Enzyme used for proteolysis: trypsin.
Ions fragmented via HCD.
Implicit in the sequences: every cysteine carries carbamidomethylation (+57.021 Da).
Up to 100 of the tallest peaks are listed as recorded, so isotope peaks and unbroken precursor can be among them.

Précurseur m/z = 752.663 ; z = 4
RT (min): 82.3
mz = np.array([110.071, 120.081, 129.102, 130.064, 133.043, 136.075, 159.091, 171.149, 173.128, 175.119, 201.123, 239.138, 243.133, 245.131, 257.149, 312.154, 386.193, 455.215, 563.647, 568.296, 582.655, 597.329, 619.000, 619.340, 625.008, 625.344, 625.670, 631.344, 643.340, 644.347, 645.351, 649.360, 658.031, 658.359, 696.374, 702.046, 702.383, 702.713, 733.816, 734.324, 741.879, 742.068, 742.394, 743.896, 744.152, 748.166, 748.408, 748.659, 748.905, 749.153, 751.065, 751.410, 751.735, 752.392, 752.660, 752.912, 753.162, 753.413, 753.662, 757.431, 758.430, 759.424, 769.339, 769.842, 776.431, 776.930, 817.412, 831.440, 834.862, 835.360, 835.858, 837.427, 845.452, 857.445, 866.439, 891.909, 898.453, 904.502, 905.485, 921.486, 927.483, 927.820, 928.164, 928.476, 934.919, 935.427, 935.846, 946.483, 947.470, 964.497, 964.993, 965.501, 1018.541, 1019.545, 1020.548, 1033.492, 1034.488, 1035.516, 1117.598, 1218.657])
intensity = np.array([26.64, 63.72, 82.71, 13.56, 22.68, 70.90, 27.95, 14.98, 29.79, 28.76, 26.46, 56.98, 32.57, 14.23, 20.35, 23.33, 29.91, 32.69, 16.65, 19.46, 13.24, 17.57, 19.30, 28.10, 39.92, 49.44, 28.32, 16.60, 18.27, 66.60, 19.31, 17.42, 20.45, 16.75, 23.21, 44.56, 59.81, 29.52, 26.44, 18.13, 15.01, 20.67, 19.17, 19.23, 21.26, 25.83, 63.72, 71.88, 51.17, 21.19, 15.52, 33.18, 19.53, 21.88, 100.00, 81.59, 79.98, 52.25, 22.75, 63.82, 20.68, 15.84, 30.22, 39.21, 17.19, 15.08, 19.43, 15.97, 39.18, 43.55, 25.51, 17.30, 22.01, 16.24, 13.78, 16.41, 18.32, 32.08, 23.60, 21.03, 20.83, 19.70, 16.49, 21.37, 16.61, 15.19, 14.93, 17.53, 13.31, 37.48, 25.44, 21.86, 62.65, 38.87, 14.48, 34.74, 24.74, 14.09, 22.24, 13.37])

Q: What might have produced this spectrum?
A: KVASHTPSLLRDVFHTTVNFINQNLR (confidence 0.99)

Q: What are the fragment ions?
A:
752.660 → p++++
752.912 → p++++ iso1
753.162 → p++++ iso2
748.659 → p-NH3++++ iso1
644.347 → y(5)
757.431 → y(6)
120.081 → Imm-F
748.408 → p-NH3++++
1018.541 → y(8)
702.383 → b(19)+++ iso1
753.413 → p++++ iso3
748.905 → p-NH3++++ iso2
702.046 → b(19)+++
1019.545 → y(8) iso1
904.502 → y(7)
702.713 → b(19)+++ iso2
175.119 → y(1)
110.071 → Imm-H
748.166 → p-H2O++++
696.374 → y(17)+++
1117.598 → y(9)
749.153 → p-NH3++++ iso3
927.483 → y(24)+++
758.430 → y(6) iso1
927.820 → y(24)+++ iso1
568.296 → y(14)+++
645.351 → y(5) iso1
597.329 → b(16)+++
776.431 → b(14)++
563.647 → b(15)+++
776.930 → b(14)++ iso1
1020.548 → y(8) iso2
1218.657 → y(10)

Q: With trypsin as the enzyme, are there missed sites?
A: Cleavage was missed after K1 and R11, for a total of 2.

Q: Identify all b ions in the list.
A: b14, b15, b16 and b19.